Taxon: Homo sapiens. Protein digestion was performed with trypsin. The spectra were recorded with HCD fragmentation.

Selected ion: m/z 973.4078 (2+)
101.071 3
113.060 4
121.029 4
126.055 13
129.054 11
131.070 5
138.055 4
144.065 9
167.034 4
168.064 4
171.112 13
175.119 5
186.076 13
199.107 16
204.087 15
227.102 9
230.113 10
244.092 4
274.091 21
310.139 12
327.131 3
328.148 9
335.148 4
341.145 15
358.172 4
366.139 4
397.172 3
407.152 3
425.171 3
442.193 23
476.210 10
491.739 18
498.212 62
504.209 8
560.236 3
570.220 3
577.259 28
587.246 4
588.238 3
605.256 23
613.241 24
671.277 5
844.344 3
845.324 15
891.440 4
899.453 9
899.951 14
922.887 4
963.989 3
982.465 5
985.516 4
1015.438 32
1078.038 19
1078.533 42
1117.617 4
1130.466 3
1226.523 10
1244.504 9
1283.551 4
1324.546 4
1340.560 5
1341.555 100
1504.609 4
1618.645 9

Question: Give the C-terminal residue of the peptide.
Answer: Arginine (R).

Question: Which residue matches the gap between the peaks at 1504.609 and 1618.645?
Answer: The match is asparagine (N): gap 114.036, residue mass 114.043.

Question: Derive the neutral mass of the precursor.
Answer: Neutral mass: 1944.801 Da; formula: (m/z − 1.00728) × 2.

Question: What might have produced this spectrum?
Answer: TPENYPNDGLTMN(+0.98)YC(+57.02)R
Reliability: 99%
Alternative assignments: none in contention

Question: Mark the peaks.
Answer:
175.119	y1
335.148	y2
498.212	y3
613.241	y4
845.324	y6
1015.438	y8
1130.466	y9
1244.504	y10
1341.555	y11
671.277	y11++
1504.609	y12
1618.645	y13
922.887	y15++
199.107	b2
328.148	b3
442.193	b4
605.256	b5
1324.546	y11-NH3
310.139	b3-H2O
425.171	b4-NH3
587.246	b5-H2O
588.238	b5-NH3
171.112	a2
577.259	a5
227.102	PE internal
244.092	EN internal
327.131	PND internal
341.145	PEN internal
504.209	PENY internal

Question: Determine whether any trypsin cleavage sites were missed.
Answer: The peptide contains none.

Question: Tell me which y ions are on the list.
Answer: y1, y2, y3, y4, y6, y8, y9, y10, y11, y12, y13 and y15.